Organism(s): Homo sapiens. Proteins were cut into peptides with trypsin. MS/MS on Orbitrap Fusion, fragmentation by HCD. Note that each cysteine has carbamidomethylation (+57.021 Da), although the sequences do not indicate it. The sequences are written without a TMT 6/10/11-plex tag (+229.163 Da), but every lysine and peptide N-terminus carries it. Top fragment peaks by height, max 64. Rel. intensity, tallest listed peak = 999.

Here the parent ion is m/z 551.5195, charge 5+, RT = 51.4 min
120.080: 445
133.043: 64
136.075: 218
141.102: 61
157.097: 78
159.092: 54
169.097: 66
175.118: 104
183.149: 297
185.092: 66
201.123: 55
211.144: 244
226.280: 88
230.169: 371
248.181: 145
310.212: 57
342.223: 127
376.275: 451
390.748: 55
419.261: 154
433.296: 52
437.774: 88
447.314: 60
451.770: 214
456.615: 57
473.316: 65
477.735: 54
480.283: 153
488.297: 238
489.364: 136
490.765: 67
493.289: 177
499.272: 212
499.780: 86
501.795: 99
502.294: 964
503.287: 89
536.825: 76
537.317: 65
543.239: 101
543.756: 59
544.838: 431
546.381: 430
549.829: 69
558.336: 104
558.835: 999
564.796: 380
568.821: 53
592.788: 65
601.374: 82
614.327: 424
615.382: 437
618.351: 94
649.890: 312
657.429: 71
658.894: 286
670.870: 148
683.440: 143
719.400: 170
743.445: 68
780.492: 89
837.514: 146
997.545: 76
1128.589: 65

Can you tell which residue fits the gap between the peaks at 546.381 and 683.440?
Taking the difference yields 137.059, in agreement with histidine (H), residue mass 137.059.

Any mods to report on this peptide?
No modification to report.

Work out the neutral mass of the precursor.
2752.561 Da; that is (m/z − 1.00728) times 5.

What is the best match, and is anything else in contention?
{"EKGETLLSPLVMCGPHGLK": "99%"}

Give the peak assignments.
133.04  Imm-C(cam)
157.10  int(SP-28)
183.15  int(PL-28)
185.09  int(SP)
201.12  int(LS)
211.14  int(PL)
230.17  tag ion
310.21  int(PLV)
342.22  y4^2+
376.28  y1
390.75  y5^2+
419.26  y6^2+
451.77  b4^2+
489.36  y2
490.77  y7-17^2+
493.29  b5-18^2+
499.27  y7^2+
502.29  b5^2+
546.38  y3
549.83  b6-18^2+
558.84  b6^2+
564.80  y8^2+
614.33  y9^2+
615.38  b7^2+
649.89  b8-18^2+
658.89  b8^2+
670.87  y10^2+
683.44  y4
719.40  y11^2+
780.49  y5
837.51  y6
997.55  y7
1128.59  y8

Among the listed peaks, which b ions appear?
b4, b5, b6, b7 and b8.